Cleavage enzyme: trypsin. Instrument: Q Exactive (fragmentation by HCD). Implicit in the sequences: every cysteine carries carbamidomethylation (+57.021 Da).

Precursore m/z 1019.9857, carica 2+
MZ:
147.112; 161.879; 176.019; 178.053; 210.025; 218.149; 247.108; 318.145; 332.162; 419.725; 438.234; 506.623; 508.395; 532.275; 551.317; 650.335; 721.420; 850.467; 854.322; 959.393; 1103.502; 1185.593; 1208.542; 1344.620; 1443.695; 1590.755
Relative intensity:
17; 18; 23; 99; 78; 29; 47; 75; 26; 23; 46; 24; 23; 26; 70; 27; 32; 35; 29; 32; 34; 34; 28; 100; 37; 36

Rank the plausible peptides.
YTALM[+15.9949]VCGNYEGIIGYAK (0.99)

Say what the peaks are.
147.112 y1; 218.149 y2; 247.108 b2-H2O; 318.145 b3-H2O; 332.162 int ALM[+15.9949]; 438.234 y4; 532.275 b5-CH4SO; 551.317 y5; 721.420 y7; 850.467 y8; 1344.620 y12; 1443.695 y13

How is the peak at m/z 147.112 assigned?
The peak at m/z 147.112 comes from y1, that is, the last residue (K), charge 1+.

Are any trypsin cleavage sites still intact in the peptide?
Missed cleavages: none.